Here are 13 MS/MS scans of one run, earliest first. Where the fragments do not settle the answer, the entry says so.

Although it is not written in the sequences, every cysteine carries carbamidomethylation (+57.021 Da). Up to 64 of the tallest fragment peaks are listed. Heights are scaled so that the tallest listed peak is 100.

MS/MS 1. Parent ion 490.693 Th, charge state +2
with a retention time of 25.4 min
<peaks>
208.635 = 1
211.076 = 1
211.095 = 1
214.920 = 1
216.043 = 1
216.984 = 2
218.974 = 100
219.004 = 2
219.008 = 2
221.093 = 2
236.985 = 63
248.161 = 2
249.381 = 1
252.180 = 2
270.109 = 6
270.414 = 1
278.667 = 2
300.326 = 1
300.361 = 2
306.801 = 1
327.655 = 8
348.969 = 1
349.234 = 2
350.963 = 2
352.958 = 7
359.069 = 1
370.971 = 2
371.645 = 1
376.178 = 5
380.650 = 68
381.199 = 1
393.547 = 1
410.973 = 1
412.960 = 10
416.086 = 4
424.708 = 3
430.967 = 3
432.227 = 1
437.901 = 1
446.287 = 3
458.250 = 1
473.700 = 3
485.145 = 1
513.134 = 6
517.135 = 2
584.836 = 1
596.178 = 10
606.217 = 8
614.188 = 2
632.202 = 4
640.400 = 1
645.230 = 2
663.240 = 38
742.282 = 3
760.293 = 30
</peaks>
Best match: GYPGDY[Phospho]TK
Estimated confidence: 98%
Mods: phosphorylation on Y6
Intensity explained: 39%
Protein: Trifunctional purine biosynthetic protein adenosine-3 (GART, P22102)
Residues: 343-350
Order not fixed by the main ion series: G1-Y2, D5-Y6, T7-K8
Fragment annotation: 380.650: y6++ | 663.240: y5 | 760.293: y6 | 606.217: y4 | 270.109: int. PGD | 416.086: int. GDY[Phospho] | 742.282: y6-H2O | 221.093: b2 | 614.188: int. PGDY[Phospho]T | 645.230: y5-H2O | 517.135: int. GDY[Phospho]T | 248.161: y2 | 371.645: y6-H2O++ | 216.043: Imm-Y(ph)

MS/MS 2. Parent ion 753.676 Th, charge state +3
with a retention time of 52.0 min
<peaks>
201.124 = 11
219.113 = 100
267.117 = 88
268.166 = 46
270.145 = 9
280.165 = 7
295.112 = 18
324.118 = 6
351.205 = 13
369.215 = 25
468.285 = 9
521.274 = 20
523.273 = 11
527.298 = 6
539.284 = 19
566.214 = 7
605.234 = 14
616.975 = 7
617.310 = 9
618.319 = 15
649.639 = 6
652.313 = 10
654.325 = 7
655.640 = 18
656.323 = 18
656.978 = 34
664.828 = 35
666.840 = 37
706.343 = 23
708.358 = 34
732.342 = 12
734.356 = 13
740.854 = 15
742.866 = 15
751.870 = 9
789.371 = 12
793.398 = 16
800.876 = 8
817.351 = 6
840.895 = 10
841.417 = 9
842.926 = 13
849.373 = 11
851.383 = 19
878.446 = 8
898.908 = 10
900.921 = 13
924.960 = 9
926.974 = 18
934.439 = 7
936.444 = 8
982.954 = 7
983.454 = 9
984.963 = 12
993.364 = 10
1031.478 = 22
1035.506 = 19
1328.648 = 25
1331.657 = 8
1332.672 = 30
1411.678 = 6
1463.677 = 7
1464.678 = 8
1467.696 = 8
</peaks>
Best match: YMPAVTST[Phospho]PTVNQHETSTSK
Estimated confidence: 90%
Mods: phosphorylation on T8
Intensity explained: 36%
Protein: Pericentriolar material 1 protein (PCM1, Q15154)
Residues: 788-807
Order not fixed by the main ion series: Y1-M2, P3-A4, T6-T8, P9-V11, N12-Q13, T16-K20
Fragment annotation: 267.117: a2 | 268.166: int. PAV | 664.828: y12++ | 1328.648: y12 | 369.215: int. PAVT | 706.343: y13-H3PO4++ | 1031.478: y9 | 295.112: b2 | 655.640: y18+++ | 732.342: b7-H2O | 789.371: y7 | 849.373: y15++ | 523.273: y5 | 898.908: y16++ | 652.313: y6 | 983.454: y18++ isotope | 982.954: y18++ | 1411.678: y13-H3PO4

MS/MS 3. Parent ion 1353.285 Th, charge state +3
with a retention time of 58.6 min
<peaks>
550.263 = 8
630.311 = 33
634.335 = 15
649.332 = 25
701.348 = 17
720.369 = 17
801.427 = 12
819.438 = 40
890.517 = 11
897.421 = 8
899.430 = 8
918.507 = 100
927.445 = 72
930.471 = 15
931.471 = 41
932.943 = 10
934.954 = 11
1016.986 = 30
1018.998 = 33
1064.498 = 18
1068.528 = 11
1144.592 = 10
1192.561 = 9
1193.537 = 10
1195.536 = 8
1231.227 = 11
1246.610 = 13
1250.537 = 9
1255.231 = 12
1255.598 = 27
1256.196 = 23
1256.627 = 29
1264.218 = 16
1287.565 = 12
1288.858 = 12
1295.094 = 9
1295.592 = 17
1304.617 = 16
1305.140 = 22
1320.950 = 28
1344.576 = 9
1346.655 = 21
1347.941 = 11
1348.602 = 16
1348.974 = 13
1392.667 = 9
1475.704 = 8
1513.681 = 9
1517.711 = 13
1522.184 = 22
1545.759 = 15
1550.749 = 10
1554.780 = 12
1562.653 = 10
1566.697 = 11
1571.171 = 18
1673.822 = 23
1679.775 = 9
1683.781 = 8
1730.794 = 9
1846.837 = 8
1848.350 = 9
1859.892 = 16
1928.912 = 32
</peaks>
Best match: VVAPVESHVPESNQAQGES[Phospho]PAANEGTTVQHPEAPQEEK
Estimated confidence: 75%
Competing matches: VVAPVESHVPES[Phospho]NQAQGESPAANEGTTVQHPEAPQEEK, 15%
The peaks do not settle the modification site.
Protein: Msx2-interacting protein (SPEN, Q96T58)
Residues: 2348-2385
Fragment annotation (first sequence): 918.507: b9 | 927.445: y8 | 819.438: b8 | 630.311: y5 | 1016.986: y19++ | 649.332: int. PVESHV | 1064.498: y9 | 701.348: y6 | 801.427: b8-H2O | 890.517: a9 | 1144.592: b11 | 932.943: y17++ | 1550.749: y14 | 1192.561: y10 | 1392.667: y12 | 550.263: int. PVESH | 897.421: y16++ | 1475.704: y13-H2O

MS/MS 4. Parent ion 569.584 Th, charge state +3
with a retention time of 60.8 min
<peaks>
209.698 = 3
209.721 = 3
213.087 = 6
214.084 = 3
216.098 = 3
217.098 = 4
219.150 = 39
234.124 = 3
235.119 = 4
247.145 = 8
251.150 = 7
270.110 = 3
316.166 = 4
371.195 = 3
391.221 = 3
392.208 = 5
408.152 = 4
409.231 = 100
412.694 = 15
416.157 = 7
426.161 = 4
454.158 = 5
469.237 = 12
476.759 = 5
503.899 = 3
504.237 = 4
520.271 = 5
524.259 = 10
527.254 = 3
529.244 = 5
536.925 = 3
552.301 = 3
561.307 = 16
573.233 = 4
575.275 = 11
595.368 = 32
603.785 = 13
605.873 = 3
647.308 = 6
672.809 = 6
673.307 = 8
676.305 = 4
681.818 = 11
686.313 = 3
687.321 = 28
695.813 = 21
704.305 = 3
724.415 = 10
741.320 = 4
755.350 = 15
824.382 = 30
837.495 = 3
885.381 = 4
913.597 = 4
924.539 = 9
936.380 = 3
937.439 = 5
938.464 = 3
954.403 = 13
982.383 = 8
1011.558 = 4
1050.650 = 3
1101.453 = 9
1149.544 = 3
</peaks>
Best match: VFS[Phospho]SGPDIHYDPHR
Estimated confidence: 98%
Mods: phosphorylation on S3
Intensity explained: 60%
Protein: Centrosomal protein of 128 kDa (CEP128, Q6ZU80)
Residues: 852-865
Order not fixed by the main ion series: V1-F2, P6-D7, P12-R14
Fragment annotation: 409.231: y3 | 219.150: a2 | 824.382: y6 | 687.321: y5 | 412.694: y6++ | 755.350: y13-H3PO4++ | 603.785: y10++ | 469.237: y7++ | 681.818: y12-H3PO4++ | 575.275: y9++ | 524.259: y4 | 247.145: b2 | 416.157: int. HYD | 251.150: int. IH | 213.087: int. PD | 647.308: y11++ | 392.208: y3-NH3 | 529.244: int. DIHY | 316.166: b3-H3PO4 | 235.119: int. PH | 741.320: int. PDIHYD | 391.221: y3-H2O | 270.110: int. GPD | 1149.544: y9 | 536.925: parent-H3PO4+++

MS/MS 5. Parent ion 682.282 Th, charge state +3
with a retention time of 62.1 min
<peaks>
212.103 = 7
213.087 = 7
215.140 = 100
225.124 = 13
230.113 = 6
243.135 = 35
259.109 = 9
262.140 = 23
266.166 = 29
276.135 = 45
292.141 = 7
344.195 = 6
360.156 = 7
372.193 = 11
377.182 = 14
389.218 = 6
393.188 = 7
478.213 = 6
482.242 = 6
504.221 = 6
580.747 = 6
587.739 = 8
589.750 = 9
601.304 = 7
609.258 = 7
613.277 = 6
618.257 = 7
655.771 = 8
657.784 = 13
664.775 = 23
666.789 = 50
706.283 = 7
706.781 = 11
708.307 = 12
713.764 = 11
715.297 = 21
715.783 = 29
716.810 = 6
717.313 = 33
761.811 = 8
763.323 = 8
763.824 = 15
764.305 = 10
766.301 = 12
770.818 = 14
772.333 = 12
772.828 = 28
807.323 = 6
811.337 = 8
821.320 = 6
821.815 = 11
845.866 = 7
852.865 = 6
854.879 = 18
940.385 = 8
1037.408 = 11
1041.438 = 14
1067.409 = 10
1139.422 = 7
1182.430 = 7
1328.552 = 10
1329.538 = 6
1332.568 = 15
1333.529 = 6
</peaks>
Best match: ELFQTPGHTEES[Phospho]MTDDK
Estimated confidence: 60%
Competing matches: ELFQTPGHT[Phospho]EESMTDDK, 35%
The peaks do not settle the modification site.
Protein: Proliferation marker protein Ki-67 (MKI67, P46013)
Fragment annotation (first sequence): 215.140: a2 | 243.135: b2 | 262.140: y2 | 664.775: y12-H3PO4++ | 715.297: y13-H3PO4++ | 377.182: int. FQT | 225.124: b2-H2O | 1037.408: y9-H3PO4 | 372.193: b3-H2O | 713.764: y12++ | 1328.552: y12-H3PO4 | 587.739: y10-H3PO4++ | 609.258: y5 | 393.188: int. TPGH | 292.141: int. PGH | 601.304: b5-H2O | 389.218: int. LFQ | 478.213: y4 | 852.865: y15-H3PO4++ | 807.323: y7-H3PO4

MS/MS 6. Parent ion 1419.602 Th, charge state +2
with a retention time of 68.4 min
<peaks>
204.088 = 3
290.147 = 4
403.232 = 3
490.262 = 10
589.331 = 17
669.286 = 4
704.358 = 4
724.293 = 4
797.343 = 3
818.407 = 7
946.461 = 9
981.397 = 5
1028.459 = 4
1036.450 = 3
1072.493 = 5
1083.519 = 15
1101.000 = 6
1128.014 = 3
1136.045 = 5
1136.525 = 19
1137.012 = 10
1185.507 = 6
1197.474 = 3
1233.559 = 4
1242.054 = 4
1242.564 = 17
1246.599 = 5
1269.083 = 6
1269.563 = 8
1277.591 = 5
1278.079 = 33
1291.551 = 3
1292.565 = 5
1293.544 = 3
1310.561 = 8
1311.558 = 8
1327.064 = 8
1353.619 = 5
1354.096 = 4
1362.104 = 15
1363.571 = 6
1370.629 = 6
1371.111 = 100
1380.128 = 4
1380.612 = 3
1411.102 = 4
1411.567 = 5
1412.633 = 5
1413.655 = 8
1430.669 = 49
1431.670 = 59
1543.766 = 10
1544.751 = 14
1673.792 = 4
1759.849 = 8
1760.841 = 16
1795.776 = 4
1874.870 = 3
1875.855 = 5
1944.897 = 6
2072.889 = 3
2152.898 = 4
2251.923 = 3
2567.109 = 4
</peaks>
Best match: ADAPDAGAQS[Phospho]DSELPSYHQNDVSLDR
Estimated confidence: 95%
Mods: phosphorylation on S10
Intensity explained: 39%
Protein: Golgi-specific brefeldin A-resistance guanine nucleotide exchange factor 1 (GBF1, Q92538)
Residues: 1290-1315
Order not fixed by the main ion series: A1-A8, D11-E13, P15-Y17, D25-R26
Fragment annotation: 1431.670: y12 isotope | 1430.669: y12 | 589.331: y5 | 1083.519: y9 | 490.262: y4 | 1543.766: y13 | 946.461: y8 | 1413.655: y12-NH3 | 1311.558: b14-H3PO4 isotope | 1310.561: b14-H3PO4 | 818.407: y7 | 1277.591: y24-H3PO4++ | 981.397: b11-H3PO4 | 704.358: y6 | 2152.898: y18-NH3 | 1411.102: parent-NH3++ | 669.286: b8 | 290.147: y2 | 1242.054: y23-H3PO4++ | 797.343: b9 | 1197.474: b13-H3PO4 | 1874.870: y16 | 403.232: y3

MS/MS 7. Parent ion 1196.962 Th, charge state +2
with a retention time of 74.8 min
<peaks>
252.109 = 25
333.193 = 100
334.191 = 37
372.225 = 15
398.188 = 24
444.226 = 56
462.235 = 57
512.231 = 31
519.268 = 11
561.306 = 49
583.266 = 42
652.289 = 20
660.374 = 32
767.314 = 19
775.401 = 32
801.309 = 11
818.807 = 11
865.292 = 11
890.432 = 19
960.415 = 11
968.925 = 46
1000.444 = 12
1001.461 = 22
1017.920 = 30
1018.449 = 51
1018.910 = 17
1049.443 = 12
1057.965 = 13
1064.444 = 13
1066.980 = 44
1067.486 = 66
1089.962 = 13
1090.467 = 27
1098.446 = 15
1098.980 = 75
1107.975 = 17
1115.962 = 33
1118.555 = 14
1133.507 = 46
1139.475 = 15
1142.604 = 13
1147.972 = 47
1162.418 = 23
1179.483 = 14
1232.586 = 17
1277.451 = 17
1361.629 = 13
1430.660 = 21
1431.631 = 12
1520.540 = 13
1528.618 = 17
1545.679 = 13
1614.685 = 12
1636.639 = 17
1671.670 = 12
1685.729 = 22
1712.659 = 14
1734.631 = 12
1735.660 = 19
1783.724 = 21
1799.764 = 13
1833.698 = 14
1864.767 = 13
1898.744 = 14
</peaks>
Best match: LM[Oxidation]HNAS[Phospho]DS[Phospho]EVDQDDVVEWK
Estimated confidence: 99%
Mods: oxidation on M2, phosphorylation on S6 and phosphorylation on S8
Intensity explained: 57%
Protein: Activity-dependent neuroprotector homeobox protein (ADNP, Q9H2P0)
Residues: 948-966
Order not fixed by the main ion series: L1-H3, S6-D7, D11-Q12, W18-K19
Fragment annotation: 333.193: y2 | 462.235: y3 | 444.226: y3-H2O | 561.306: y4 | 1147.972: parent-H3PO4++ | 1133.507: y9 | 583.266: b5 | 334.191: b3-CH4SO | 775.401: y6 | 660.374: y5 | 512.231: b4 | 1017.920: y17-H3PO4++ | 252.109: int. HN | 398.188: b3 | 1162.418: b10-H3PO4 | 1001.461: y8-NH3 | 1430.660: y12-H3PO4 | 1783.724: y15-H3PO4 | 652.289: b6-H3PO4 | 767.314: b7-H3PO4 | 890.432: y7 | 1277.451: b11-H3PO4 | 1232.586: y10 | 1528.618: y12 | 1833.698: b16-H3PO4 | 1712.659: y14-H3PO4 | 1545.679: y13-H3PO4 | 1361.629: y11 | 1520.540: b13-H3PO4 | 1734.631: b15-H3PO4 | 519.268: b5-CH4SO | 865.292: b7

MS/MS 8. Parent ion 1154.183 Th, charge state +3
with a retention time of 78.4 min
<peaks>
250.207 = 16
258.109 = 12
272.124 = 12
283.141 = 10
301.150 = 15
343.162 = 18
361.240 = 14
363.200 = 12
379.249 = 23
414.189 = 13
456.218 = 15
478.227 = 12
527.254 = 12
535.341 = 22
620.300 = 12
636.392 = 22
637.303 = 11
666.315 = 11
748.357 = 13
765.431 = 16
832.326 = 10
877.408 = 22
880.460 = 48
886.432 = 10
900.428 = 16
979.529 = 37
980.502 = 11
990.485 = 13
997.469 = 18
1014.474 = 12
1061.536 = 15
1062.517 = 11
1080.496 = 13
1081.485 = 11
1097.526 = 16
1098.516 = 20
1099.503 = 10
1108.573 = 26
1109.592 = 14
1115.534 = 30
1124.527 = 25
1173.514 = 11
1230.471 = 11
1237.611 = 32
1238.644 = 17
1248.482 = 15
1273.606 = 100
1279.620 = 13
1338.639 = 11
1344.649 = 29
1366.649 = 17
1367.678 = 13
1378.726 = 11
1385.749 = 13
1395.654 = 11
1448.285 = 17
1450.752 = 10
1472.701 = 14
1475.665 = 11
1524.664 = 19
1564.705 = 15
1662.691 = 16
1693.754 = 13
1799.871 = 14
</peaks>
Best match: AAEAAPPTQEAQGET[Phospho]EPTEQAPDALEQAADTSR
Estimated confidence: 50%
Competing matches: AAEAAPPT[Phospho]QEAQGETEPTEQAPDALEQAADTSR, 40%
The peaks do not settle the modification site.
Protein: Cell cycle and apoptosis regulator protein 2 (CCAR2, Q8N163)
Residues: 447-479
Fragment annotation (first sequence): 1273.606: y12 | 1344.649: y13 | 877.408: y8 | 343.162: b4 | 900.428: y17++ | 1061.536: y10 | 1472.701: y14 | 1799.871: y17 | 990.485: y9 | 748.357: y7 | 620.300: y6 | 363.200: y3 | 272.124: b3 | 258.109: int. AAD | 478.227: y4 | 637.303: y12++ | 1099.503: y21-H3PO4++

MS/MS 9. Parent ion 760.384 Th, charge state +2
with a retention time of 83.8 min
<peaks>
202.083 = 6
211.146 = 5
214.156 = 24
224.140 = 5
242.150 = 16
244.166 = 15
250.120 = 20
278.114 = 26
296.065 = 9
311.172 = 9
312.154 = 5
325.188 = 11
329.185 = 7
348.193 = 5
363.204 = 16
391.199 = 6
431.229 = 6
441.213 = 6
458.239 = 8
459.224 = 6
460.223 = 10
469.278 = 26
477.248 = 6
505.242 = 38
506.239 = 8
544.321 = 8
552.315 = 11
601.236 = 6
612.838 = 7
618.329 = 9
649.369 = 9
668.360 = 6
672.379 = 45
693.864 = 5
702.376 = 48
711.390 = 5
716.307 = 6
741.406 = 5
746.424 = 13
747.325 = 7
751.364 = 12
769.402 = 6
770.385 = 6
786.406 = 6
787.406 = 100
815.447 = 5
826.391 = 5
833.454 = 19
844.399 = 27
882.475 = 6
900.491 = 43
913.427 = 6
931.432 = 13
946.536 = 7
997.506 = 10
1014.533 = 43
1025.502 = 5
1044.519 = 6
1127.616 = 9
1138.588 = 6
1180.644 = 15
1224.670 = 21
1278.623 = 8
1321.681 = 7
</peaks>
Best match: QLSFISPPT[Phospho]PQPK
Estimated confidence: 99%
Mods: phosphorylation on T9
Intensity explained: 32%
Protein: U4/U6 small nuclear ribonucleoprotein Prp3 (PRPF3, O43395)
Residues: 159-171
Order not fixed by the main ion series: Q1-L2, P7-T9, P10-Q11, P12-K13
Fragment annotation: 844.399: y7 | 469.278: y4 | 214.156: a2 | 833.454: y8-H3PO4 | 242.150: b2 | 1180.644: y11-H3PO4 | 244.166: y2 | 931.432: y8 | 746.424: y7-H3PO4 | 552.315: y5-H3PO4 | 325.188: y6-H3PO4++ | 311.172: b3-H2O | 649.369: y6-H3PO4 | 1278.623: y11 | 458.239: b4-H2O | 329.185: b3 | 946.536: y9-H3PO4 | 459.224: b4-NH3 | 1044.519: y9 | 913.427: y8-H2O | 826.391: y7-H2O | 348.193: int. LSF | 312.154: b3-NH3 | 711.390: parent-H3PO4++ | 224.140: b2-H2O

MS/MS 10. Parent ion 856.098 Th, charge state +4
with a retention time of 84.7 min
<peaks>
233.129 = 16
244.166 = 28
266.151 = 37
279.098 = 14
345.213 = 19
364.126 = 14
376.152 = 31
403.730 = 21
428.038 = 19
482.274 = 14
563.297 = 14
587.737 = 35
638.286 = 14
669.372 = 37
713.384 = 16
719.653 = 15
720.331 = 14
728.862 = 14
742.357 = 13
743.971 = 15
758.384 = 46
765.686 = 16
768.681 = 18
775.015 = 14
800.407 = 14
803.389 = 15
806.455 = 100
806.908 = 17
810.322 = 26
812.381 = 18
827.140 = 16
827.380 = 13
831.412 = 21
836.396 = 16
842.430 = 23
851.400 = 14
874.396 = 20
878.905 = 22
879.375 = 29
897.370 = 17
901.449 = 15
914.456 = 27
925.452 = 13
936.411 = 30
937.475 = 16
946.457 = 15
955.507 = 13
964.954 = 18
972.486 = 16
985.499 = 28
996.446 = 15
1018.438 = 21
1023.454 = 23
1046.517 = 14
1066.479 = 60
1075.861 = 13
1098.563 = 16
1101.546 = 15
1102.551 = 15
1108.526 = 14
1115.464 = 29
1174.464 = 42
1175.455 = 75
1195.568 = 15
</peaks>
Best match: QPDAKDGDSYDPYDFS[Phospho]DTEEEMPQVHTPK
Estimated confidence: 70%
Competing matches: QPDAKDGDSYDPYDFSDT[Phospho]EEEMPQVHTPK, 20%
The peaks do not settle the modification site.
Protein: DNA replication licensing factor MCM3 (MCM3, P25205)
Residues: 696-724
Fragment annotation (first sequence): 806.455: y7 | 1175.455: b11-NH3 | 1066.479: y18-H3PO4++ | 1174.464: b11-H2O | 587.737: b11-H2O++ | 376.152: int. YDP | 936.411: y16-H3PO4++ | 1115.464: y18++ | 244.166: y2 | 810.322: b8-NH3 | 878.905: y15-H3PO4++ | 403.730: y7++ | 345.213: y3 | 897.370: b9-NH3 | 937.475: y8 | 233.129: y4-NH3++ | 1195.568: y10 | 743.971: y18+++ | 279.098: int. YD | 482.274: y4 | 638.286: b6-NH3 | 563.297: int. PQVHT

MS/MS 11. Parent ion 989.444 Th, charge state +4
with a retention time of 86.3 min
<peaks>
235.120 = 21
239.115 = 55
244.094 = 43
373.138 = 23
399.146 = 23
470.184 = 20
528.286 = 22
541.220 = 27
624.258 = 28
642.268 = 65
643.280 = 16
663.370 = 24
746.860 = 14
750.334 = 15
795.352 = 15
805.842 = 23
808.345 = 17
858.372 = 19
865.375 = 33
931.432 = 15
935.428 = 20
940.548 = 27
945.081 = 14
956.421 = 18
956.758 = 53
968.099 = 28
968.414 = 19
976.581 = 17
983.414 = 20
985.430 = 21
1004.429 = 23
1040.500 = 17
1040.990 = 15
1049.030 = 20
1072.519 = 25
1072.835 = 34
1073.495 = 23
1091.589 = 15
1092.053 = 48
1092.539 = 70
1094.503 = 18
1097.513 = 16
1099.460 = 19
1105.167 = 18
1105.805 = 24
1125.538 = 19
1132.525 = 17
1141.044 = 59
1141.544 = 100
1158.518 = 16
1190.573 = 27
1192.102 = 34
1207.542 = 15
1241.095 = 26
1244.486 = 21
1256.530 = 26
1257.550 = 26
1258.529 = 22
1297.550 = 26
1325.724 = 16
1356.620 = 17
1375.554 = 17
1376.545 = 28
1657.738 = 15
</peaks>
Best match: THCAATPSSSEDTETVSNSSEGRAS[Phospho]PHDVLETIFVR
Estimated confidence: 65%
Competing matches: THCAATPSSSEDTETVSNSS[Phospho]EGRASPHDVLETIFVR, 15%; THCAATPSSSEDTETVSNS[Phospho]SEGRASPHDVLETIFVR, 10%
The peaks do not settle the modification site.
Protein: Autophagy-related protein 13 (ATG13, O75143)
Residues: 337-372
Fragment annotation (first sequence): 1141.544: y20++ isotope | 642.268: b6 | 1141.044: y20++ | 239.115: b2 | 1092.053: y20-H3PO4++ | 1192.102: y22-H3PO4++ | 624.258: b6-H2O | 1190.573: y21++ | 541.220: b5 | 1241.095: y22++ | 663.370: y11++ | 399.146: b3 | 1244.486: b12 | 470.184: b4 | 1105.167: y30+++ | 976.581: y8 | 808.345: b8-H2O | 1040.500: y18++ | 1132.525: y20-NH3++ | 1325.724: y11 | 1097.513: y19++ | 746.860: y12++

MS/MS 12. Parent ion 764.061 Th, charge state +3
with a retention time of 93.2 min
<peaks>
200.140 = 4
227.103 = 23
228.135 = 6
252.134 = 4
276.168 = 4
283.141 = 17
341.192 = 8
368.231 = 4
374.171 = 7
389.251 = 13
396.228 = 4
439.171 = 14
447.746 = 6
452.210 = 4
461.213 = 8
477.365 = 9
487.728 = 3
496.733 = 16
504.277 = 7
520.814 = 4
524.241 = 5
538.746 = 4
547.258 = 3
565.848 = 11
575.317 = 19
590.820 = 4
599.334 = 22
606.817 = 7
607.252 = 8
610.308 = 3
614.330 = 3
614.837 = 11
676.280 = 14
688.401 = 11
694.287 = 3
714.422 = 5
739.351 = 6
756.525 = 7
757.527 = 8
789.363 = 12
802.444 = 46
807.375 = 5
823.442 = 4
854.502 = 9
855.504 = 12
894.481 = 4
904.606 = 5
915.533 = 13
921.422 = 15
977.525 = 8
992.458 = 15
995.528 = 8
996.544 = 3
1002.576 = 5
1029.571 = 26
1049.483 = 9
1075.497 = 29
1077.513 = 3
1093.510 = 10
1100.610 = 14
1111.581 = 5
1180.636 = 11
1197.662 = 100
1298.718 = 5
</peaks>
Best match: TRT[Phospho]PASINATPANINLADLTR
Estimated confidence: 95%
Mods: phosphorylation on T3
Intensity explained: 74%
Protein: Transcription elongation factor SPT6 (SUPT6H, Q7KZ85)
Residues: 1530-1550
Order not fixed by the main ion series: T1-T3, P4-S6, T20-R21
Fragment annotation: 1197.662: y11 | 802.444: y7 | 1075.497: b10-H2O | 1029.571: y9 | 599.334: y11++ | 575.317: y5 | 283.141: int. PAN | 496.733: b9++ | 992.458: b9 | 921.422: b8 | 676.280: b6-H2O | 439.171: b3 | 1100.610: y10 | 915.533: y8 | 389.251: y3 | 789.363: b7-H2O | 688.401: y6 | 1180.636: y11-NH3 | 1093.510: b10 | 341.192: b3-H3PO4 | 461.213: b8++ | 995.528: b10-H3PO4 | 504.277: y4 | 228.135: int. IN | 447.746: b9-H3PO4++ | 807.375: b7 | 1298.718: y12 | 452.210: b8-H2O++ | 823.442: b8-H3PO4 | 276.168: y2 | 396.228: int. PANI | 538.746: b10-NH3++ | 590.820: y11-NH3++ | 200.140: int. IN-CO | 894.481: b9-H3PO4 | 694.287: b6 | 547.258: b10++ | 487.728: b9-H2O++

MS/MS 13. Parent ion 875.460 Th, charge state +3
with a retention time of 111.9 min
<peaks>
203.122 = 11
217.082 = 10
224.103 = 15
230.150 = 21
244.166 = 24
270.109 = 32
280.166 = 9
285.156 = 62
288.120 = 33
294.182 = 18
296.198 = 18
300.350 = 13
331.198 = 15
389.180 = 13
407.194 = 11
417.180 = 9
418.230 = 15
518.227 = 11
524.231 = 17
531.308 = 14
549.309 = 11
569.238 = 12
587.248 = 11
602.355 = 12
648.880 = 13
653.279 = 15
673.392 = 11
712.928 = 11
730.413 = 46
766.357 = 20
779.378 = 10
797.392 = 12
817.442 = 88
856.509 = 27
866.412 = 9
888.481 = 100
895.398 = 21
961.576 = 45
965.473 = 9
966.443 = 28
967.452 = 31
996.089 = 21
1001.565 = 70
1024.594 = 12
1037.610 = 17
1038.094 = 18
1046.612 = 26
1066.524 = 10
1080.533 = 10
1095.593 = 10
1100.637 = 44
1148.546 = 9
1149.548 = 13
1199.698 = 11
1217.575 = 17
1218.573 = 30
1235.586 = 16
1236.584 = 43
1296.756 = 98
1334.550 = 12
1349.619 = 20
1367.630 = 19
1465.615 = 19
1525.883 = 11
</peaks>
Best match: ESAFTS[Phospho]PISVTKPVVLASGAALSSPK
Estimated confidence: 98%
Mods: phosphorylation on S6
Intensity explained: 58%
Protein: Vasculin-like protein 1 (GPBP1L1, Q9HC44)
Residues: 269-294
Order not fixed by the main ion series: E1-S2, T5-S6, P7-I8, S9-V10, P25-K26
Fragment annotation: 888.481: y10 | 1296.756: y14 | 817.442: y9 | 1001.565: y11 | 730.413: y8 | 961.576: y20++ | 1100.637: y12 | 288.120: b3 | 270.109: b3-H2O | 856.509: y18++ | 1046.612: y22-H3PO4++ | 244.166: y2 | 230.150: int. TK | 996.089: y21-H3PO4++ | 296.198: int. PVV | 418.230: y4 | 331.198: y3 | 531.308: y5 | 648.880: y14++ | 602.355: y6 | 407.194: int. SAFT | 673.392: y7 | 1199.698: y13 | 518.227: b5-H2O | 1525.883: y16 | 712.928: y15++ | 1095.593: y22++ | 217.082: b2 | 417.180: b4-H2O

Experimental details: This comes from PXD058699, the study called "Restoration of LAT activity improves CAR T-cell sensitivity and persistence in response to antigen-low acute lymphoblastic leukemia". Sample species: Homo sapiens. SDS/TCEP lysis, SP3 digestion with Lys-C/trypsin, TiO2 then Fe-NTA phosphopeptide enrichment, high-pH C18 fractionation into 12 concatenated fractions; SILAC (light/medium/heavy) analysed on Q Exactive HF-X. Digest: trypsin. Tandem mass spectra were obtained on Q Exactive HF-X by means of HCD fragmentation.